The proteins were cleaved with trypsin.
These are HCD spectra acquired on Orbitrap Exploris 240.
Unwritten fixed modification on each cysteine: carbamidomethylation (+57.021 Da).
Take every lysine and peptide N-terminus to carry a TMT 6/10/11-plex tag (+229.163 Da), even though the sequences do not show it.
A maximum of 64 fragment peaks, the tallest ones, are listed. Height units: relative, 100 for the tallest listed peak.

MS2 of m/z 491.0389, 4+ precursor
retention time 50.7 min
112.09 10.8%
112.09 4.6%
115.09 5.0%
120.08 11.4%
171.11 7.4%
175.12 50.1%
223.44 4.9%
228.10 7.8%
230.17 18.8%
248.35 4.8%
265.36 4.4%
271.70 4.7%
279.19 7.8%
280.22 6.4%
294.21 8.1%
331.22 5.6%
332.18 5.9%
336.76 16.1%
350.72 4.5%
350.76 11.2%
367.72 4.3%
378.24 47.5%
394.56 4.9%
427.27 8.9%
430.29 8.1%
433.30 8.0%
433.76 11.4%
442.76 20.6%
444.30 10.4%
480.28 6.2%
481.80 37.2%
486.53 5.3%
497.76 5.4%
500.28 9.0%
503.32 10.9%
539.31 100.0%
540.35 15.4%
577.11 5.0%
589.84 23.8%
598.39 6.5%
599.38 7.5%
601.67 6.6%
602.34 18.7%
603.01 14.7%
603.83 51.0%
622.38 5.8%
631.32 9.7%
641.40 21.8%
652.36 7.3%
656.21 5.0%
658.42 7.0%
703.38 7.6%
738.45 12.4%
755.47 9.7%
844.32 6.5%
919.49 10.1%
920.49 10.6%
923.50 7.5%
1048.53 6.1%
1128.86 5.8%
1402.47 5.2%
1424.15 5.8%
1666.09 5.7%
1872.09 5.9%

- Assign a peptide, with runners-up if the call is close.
  KIFDDEPTIIRR (confidence 0.99)

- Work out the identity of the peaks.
  y(1)	175.12
y(2)	331.22
y(3)	444.30
y(4)^2+	279.19
y(5)	658.42
y(6)	755.47
y(6)^2+	378.24
y(7)^2+	442.76
y(8)^2+	500.28
y(10)^2+	631.32
b(1)^2+	294.21
b(2)^2+	350.76
b(4)^2+	481.80
b(5)^2+	539.31
b(6)^2+	603.83
b(7)^2+	652.36
y(3)-17	427.27
y(4)-17	540.35
y(5)-17	641.40
y(6)-17	738.45
y(7)-18^2+	433.76
precursor-18^4+	486.53
immonium R-17	112.09
immonium F	120.08
cleaved tag	230.17

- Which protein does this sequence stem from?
  UMP-CMP kinase 2, mitochondrial (Cmpk2, Q3U5Q7), residues 293 to 304.

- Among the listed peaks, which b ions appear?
  b1, b2, b4, b5, b6 and b7.